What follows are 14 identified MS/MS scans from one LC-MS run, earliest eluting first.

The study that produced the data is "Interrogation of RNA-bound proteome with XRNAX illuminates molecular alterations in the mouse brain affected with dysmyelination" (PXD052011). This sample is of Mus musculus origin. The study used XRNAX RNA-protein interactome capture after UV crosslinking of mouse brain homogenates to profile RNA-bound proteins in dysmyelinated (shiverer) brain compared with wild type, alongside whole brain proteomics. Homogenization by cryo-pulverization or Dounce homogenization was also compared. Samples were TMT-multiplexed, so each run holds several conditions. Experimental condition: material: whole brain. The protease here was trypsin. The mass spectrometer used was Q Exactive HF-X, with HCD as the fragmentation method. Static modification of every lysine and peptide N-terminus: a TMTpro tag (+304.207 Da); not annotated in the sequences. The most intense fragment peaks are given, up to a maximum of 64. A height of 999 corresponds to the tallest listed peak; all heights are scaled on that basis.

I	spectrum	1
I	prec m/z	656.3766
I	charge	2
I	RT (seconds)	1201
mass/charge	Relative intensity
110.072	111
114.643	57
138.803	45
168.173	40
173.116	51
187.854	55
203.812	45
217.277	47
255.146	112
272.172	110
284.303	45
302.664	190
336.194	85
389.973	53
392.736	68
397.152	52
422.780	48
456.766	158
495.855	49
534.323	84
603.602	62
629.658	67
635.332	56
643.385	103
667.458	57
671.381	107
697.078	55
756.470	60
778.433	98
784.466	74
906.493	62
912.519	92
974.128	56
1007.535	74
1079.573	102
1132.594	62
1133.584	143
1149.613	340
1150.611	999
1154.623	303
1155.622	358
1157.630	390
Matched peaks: y2 272.172, y6 778.433, y7 906.493, b2 534.323, b3 671.381, b4 784.466, b4^2+ 392.736, b5 912.519, b5^2+ 456.766, y2-NH3 255.146, a3 643.385, a4 756.470, imm H 110.072
First choice: TQHIQQPR, probability 0.99
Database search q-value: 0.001 | Order taken from the database: P7-R8

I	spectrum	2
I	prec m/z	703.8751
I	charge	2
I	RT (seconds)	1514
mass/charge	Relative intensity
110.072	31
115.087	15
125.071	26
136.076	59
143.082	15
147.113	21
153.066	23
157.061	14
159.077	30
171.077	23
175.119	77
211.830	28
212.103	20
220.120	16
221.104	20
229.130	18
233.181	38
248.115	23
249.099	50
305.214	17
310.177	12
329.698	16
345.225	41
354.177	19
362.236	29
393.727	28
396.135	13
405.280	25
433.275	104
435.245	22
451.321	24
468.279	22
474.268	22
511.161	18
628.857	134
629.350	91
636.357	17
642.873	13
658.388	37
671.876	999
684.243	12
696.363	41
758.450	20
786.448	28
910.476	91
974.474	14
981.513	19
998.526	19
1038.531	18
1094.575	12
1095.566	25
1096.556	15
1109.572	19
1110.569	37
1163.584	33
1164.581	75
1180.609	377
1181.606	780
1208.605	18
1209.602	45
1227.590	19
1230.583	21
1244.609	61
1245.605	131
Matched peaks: y1 175.119, y3 345.225, y4 474.268, y8 974.474, b1 362.236, b2 433.275, b4 658.388, b5 786.448, y2-NH3 229.130, y8-CH4SO 910.476, y9-CH4SO 981.513, b7-CH4SO 998.526, a2 405.280, a5 758.450, prec-CH4SO^2+ 671.876, cleaved tag 305.214
First choice: GAPQQM[+15.9949]EVAR, probability 0.90
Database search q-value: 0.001 | Order taken from the database: P3-Q4, V8-A9

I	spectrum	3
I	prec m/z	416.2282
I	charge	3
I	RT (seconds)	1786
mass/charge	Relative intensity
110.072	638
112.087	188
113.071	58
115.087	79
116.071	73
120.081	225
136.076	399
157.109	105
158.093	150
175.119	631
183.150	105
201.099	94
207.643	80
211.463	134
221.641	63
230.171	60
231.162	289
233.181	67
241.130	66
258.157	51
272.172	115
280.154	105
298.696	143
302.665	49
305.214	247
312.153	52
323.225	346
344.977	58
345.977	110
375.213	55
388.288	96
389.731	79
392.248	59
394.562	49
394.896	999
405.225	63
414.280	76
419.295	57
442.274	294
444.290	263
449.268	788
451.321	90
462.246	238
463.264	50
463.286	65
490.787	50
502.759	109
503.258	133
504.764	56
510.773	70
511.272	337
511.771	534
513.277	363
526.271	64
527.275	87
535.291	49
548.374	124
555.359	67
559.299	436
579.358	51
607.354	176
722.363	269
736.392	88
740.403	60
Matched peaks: y1 175.119, y5^2+ 312.153, b1^2+ 231.162, b4^2+ 389.731, b5^2+ 463.264, y1-H2O 157.109, y1-NH3 158.093, y2-CH4SO 258.157, y3-CH4SO 405.225, y4-CH4SO 462.246, y5-CH4SO 559.299, y5-CH4SO^2+ 280.154, y6-CH4SO 722.363, b2-NH3 607.354, prec-CH4SO^3+ 394.896, imm R-NH3 112.087, imm F 120.081, imm Y 136.076, cleaved tag 305.214
First choice: RYPGFM[+15.9949]R, probability 0.99
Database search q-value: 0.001 | Order taken from the database: P3-G4

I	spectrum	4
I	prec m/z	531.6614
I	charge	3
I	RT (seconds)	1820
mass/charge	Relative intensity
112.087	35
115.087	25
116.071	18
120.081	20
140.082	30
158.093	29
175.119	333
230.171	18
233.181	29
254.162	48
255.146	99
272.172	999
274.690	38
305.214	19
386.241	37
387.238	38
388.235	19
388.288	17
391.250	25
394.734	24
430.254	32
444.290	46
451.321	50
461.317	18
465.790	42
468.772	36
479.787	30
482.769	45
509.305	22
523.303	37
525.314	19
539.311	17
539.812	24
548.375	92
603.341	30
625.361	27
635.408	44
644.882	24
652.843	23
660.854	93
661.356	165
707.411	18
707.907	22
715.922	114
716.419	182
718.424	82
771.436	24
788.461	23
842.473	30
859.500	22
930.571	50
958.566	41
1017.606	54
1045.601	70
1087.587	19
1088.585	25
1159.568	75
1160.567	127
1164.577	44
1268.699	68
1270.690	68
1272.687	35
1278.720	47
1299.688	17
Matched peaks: y1 451.321, y2 548.375, y2^2+ 274.690, y3 635.408, b1 461.317, b4 788.461, b4^2+ 394.734, b5 859.500, b5^2+ 430.254, b6 958.566, b6^2+ 479.787, b7 1045.601, b7^2+ 523.303, y7-H2O^2+ 509.305, b4-NH3 771.436, b5-NH3 842.473, a6 930.571, a7 1017.606, imm R-NH3 112.087, cleaved tag 305.214
First choice: RPTEAVSPK, probability 0.99
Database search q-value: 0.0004 | Order taken from the database: P2-E4

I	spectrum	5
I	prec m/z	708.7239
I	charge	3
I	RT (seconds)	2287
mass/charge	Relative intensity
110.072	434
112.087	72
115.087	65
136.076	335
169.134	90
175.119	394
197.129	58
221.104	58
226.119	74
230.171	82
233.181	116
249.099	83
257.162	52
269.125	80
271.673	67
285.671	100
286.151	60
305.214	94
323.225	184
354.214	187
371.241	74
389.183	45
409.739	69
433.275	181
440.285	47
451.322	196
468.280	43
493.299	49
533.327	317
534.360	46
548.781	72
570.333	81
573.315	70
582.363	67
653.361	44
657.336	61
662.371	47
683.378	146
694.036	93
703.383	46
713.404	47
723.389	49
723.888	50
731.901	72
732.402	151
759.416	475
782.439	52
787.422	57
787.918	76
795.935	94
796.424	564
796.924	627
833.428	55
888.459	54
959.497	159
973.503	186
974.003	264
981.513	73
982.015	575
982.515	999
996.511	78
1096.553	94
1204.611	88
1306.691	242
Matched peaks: y1 175.119, y3 371.241, y6 759.416, y7 888.459, y8 959.497, y9 1096.553, y9^2+ 548.781, y11 1306.691, y13^2+ 796.424, b2 533.327, b3 662.371, b4^2+ 409.739, b9^2+ 683.378, b10^2+ 731.901, b11^2+ 795.935, y2-NH3 257.162, y3-NH3 354.214, b10-NH3^2+ 723.389, b11-NH3^2+ 787.422, int PV-CO 169.134, int PV 197.129, int PQ 226.119, int ER 286.151, int PQY 389.183, imm H 110.072, imm R-NH3 112.087, imm Y 136.076, cleaved tag 305.214, b10-NH3^2+ iso1 723.888, b11-NH3^2+ iso1 787.918, y13^2+ iso1 796.924
First choice: LDERPIHAEPQYPVR, probability 0.99
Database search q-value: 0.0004 | Order taken from the database: L1-D2, P5-I6, P13-V14

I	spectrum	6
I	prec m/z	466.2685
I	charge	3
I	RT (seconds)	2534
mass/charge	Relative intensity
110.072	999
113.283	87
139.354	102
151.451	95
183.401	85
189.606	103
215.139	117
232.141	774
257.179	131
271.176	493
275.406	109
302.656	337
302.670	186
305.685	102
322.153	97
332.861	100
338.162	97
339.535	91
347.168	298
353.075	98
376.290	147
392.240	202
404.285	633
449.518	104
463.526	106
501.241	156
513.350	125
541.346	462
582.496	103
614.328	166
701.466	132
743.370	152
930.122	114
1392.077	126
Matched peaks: y2 232.141, y3 347.168, y5 501.241, y6 614.328, y7 743.370, b1 404.285, b2 541.346, b2^2+ 271.176, b4^2+ 392.240, a1 376.290, a2 513.350, imm H 110.072
First choice: VHIEIGPDGR, probability 0.99
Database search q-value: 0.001 | Order taken from the database: G6-P7, G9-R10

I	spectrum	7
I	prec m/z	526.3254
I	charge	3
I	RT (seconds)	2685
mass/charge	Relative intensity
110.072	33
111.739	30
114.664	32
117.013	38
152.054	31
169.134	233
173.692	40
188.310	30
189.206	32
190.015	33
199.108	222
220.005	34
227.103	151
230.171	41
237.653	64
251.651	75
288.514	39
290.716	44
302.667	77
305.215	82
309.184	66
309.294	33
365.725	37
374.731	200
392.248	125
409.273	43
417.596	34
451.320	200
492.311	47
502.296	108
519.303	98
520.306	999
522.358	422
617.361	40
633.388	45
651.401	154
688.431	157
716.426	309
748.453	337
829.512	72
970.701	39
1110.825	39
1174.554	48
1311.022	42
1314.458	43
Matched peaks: y1 451.320, y2 522.358, y3 651.401, y4 748.453, y4^2+ 374.731, b1 392.248, b2 520.306, b3 617.361, b4 716.426, b5 829.512, y3-H2O 633.388, y4-H2O^2+ 365.725, b2-H2O 502.296, a2 492.311, a4 688.431, int PE-CO 199.108, int PE 227.103, cleaved tag 305.215
First choice: SQPVLPEAK, probability 0.99
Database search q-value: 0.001 | Order taken from the database: none

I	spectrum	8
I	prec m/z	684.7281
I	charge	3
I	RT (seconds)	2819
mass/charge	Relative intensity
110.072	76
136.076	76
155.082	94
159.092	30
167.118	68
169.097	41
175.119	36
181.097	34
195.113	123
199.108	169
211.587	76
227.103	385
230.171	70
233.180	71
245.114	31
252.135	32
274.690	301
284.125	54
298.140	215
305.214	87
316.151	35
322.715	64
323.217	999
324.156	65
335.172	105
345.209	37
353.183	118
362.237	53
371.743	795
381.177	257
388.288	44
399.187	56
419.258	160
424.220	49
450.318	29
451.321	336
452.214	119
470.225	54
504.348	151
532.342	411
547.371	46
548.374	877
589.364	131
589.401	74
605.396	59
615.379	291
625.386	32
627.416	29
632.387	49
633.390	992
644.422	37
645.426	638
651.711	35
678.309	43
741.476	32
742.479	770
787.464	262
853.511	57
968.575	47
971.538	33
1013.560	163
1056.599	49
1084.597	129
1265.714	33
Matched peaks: y1 451.321, y2 548.374, y2^2+ 274.690, y3 645.426, y3^2+ 323.217, y4 742.479, y4^2+ 371.743, y6 968.575, y9 1265.714, b1 362.237, b2 419.258, b3 532.342, b4 633.390, b6 787.464, b8 1013.560, b9 1084.597, y3-H2O 627.416, y5-H2O 853.511, b4-H2O 615.379, a3 504.348, a4 605.396, a9 1056.599, int PG 155.082, int PP-CO 167.118, int AP 169.097, int TP-H2O 181.097, int PP 195.113, int TP 199.108, int PE 227.103, int PGP 252.135, int GPE 284.125, int PEA 298.140, int PEP 324.156, int TPGP 353.183, int PGPE 381.177, int PGPEA 452.214, cleaved tag 305.214
First choice: GGITPGPEAPEPPPK, probability 0.99
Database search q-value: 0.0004 | Order taken from the database: P5-G6, P7-E8, P10-E11

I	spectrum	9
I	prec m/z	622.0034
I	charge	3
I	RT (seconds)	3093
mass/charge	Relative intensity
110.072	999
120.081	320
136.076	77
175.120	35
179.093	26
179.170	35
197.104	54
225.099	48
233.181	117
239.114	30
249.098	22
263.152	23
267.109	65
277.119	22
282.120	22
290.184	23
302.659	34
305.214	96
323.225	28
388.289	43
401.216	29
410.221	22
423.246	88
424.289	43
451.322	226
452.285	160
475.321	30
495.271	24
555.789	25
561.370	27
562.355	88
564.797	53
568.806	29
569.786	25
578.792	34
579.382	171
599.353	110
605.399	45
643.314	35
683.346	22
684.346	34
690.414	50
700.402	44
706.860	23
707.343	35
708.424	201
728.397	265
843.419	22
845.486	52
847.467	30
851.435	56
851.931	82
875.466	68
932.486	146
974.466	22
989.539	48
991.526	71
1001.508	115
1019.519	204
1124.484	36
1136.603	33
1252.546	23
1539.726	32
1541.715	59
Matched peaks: y1 451.322, y2 579.382, y3 708.424, y4 845.486, y4^2+ 423.246, y6 989.539, y6^2+ 495.271, y7 1136.603, y7^2+ 568.806, y9^2+ 706.860, b1 452.285, b2 599.353, b3 728.397, b4 875.466, b5 932.486, b6 1019.519, b7^2+ 578.792, b8^2+ 643.314, b9^2+ 707.343, y2-H2O 561.370, y2-NH3 562.355, y3-H2O 690.414, b6-H2O 1001.508, b7-H2O^2+ 569.786, a1 424.289, a3 700.402, a4 847.467, a6 991.526, int SH-CO 197.104, int SH 225.099, int HE-CO 239.114, int HE-H2O 249.098, int HE 267.109, int FE 277.119, int GSH 282.120, imm H 110.072, imm F 120.081, cleaved tag 305.214
First choice: FFEFGSHEQK, probability 0.99
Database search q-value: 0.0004 | Order taken from the database: none

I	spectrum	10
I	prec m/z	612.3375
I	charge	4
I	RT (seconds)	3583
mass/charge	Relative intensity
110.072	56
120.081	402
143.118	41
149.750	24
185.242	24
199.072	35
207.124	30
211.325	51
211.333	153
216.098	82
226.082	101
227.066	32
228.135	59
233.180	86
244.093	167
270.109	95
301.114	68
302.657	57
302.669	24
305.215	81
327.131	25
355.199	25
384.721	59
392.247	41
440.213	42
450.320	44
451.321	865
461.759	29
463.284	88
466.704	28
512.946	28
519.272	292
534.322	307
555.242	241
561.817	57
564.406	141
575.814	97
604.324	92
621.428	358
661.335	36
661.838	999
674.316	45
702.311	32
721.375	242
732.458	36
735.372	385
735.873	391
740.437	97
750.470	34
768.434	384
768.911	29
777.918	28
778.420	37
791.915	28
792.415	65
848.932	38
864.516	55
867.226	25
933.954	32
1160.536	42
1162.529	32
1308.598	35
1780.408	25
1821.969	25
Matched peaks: y1 451.321, y2 564.406, y3 621.428, y4 750.470, y5 864.516, b1 392.247, b2 463.284, b3 534.322, b5 768.434, b5^2+ 384.721, b7^2+ 461.759, b8^2+ 519.272, b9^2+ 575.814, b10^2+ 604.324, b11^2+ 661.838, b12^2+ 735.372, b13^2+ 791.915, b14^2+ 848.932, y4-H2O 732.458, a5 740.437, int NE-CO 216.098, int NE-H2O 226.082, int IN 228.135, int NE 244.093, int PGD 270.109, int NEG 301.114, int PGDIG 440.213, int PGDIGD 555.242, imm H 110.072, imm F 120.081, cleaved tag 305.215, b12^2+ iso1 735.873
First choice: SAAPHPGDIGDFINEGLK, probability 0.99
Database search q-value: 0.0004 | Order taken from the database: P4-H5, P6-G7

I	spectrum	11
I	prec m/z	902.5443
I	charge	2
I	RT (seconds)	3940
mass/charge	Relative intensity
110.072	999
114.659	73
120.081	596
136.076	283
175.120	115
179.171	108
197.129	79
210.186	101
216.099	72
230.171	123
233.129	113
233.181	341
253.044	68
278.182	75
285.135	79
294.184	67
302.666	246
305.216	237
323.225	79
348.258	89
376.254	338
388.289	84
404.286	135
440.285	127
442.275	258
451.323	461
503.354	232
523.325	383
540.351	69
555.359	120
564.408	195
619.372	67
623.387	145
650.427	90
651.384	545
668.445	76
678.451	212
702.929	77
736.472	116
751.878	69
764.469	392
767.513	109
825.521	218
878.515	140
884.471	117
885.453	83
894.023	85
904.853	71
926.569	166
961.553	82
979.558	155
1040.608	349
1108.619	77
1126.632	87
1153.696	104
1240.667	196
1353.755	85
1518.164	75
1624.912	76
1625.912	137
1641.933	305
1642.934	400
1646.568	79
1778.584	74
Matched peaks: y1 451.323, y2 564.408, y3 678.451, y4 825.521, y5 926.569, y6 1040.608, y7 1153.696, b1 376.254, b2 523.325, b3 651.384, b4 764.469, b5 878.515, b6 979.558, b7 1126.632, b8 1240.667, b9 1353.755, b6-H2O 961.553, b7-H2O 1108.619, a1 348.258, a3 623.387, a4 736.472, prec-NH3^2+ 894.023, int NT 216.099, imm F 120.081, cleaved tag 305.216
First choice: AFQINTFNLK, probability 0.90
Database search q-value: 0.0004 | Order taken from the database: none

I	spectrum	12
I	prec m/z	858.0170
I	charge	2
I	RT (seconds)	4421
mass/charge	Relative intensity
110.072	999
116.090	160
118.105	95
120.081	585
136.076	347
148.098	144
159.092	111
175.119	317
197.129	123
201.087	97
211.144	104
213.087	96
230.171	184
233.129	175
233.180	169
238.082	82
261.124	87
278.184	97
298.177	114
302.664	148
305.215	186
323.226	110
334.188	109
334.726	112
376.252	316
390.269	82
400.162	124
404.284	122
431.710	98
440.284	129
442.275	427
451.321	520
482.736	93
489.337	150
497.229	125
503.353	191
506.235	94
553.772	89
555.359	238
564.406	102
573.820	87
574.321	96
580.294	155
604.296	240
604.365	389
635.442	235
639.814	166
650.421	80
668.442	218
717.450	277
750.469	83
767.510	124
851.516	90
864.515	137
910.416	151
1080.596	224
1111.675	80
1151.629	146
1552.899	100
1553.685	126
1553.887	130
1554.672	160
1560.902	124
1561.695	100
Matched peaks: y1 451.321, y2 564.406, y3 635.442, y4 750.469, y5 851.516, y7 1111.675, b1 376.252, b2 489.337, b3 604.365, b4 717.450, b5 864.515, b7 1080.596, b8 1151.629, imm F 120.081, cleaved tag 305.215
First choice: AIDLFTDAIK, probability 0.99
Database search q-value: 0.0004 | Order taken from the database: none

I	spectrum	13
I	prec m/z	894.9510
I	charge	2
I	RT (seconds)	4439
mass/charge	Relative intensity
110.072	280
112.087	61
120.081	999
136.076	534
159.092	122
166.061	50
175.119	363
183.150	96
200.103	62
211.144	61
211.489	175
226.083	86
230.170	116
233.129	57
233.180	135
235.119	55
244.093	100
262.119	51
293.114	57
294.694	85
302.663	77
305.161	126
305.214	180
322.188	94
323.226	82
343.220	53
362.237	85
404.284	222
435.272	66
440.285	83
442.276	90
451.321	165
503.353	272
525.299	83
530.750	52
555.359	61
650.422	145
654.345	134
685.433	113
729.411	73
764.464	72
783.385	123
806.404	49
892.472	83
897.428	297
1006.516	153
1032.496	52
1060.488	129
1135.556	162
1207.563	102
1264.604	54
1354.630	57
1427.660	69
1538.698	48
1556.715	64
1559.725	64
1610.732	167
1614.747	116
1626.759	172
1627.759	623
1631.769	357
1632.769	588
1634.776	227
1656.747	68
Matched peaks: y1 175.119, y2 322.188, y3 435.272, y5 729.411, y6 892.472, y7 1006.516, y8 1135.556, y9 1264.604, y10 1427.660, b1 362.237, b2 525.299, b3 654.345, b4 783.385, b5 897.428, b6 1060.488, b7 1207.563, b8 1354.630, y2-NH3 305.161, a6 1032.496, imm R-NH3 112.087, imm F 120.081, imm Y 136.076, cleaved tag 305.214
First choice: GYEENYFFIFR, probability 0.99
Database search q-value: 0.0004 | Order taken from the database: none

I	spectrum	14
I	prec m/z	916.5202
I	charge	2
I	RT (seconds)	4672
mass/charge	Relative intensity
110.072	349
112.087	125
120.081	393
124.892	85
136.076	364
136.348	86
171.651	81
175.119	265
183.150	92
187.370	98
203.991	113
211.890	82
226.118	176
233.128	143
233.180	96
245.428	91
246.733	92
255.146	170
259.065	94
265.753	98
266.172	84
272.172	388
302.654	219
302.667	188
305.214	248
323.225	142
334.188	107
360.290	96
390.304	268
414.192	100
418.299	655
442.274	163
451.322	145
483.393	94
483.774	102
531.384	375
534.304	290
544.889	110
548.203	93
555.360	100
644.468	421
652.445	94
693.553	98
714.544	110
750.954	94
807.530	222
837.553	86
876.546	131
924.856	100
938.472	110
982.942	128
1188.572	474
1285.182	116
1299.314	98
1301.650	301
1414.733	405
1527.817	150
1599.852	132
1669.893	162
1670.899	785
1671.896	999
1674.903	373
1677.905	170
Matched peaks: y1 175.119, y2 272.172, y4 534.304, y8 938.472, y10 1188.572, y11 1301.650, y12 1414.733, b1 418.299, b2 531.384, b3 644.468, b4 807.530, y2-NH3 255.146, b5-H2O 876.546, a1 390.304, imm R-NH3 112.087, imm F 120.081, imm Y 136.076, cleaved tag 305.214
First choice: LLIYSFAGEYVPR, probability 0.99
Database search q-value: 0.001 | Order taken from the database: F6-E9, Y10-V11